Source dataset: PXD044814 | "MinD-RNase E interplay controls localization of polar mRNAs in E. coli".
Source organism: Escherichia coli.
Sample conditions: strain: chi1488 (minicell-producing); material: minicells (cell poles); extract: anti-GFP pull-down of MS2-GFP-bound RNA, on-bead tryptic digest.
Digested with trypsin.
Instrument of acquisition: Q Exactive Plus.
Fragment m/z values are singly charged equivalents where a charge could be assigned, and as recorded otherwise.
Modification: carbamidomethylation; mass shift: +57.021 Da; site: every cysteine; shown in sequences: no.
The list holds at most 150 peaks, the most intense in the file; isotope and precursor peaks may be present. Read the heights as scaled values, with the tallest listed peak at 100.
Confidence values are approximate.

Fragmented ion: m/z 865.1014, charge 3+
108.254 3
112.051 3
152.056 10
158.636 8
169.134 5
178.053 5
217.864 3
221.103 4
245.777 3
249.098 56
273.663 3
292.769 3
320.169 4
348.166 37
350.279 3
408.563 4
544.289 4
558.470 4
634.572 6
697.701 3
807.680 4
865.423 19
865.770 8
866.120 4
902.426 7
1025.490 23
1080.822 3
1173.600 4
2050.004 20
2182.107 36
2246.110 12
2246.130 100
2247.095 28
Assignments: y16^2+ at 902.426, y18 at 2050.004, y18^2+ at 1025.490, y20 at 2246.130, b2 at 249.098, b3 at 348.166, b5 at 544.289, a2 at 221.103, a3 at 320.169
Putative IDs:
1) [Gln->pyro-Glu]-QHVPVFVTDEM[Oxidation]VGHKLGEFAPTR - about even
Measured neutral mass: 2592.282 Da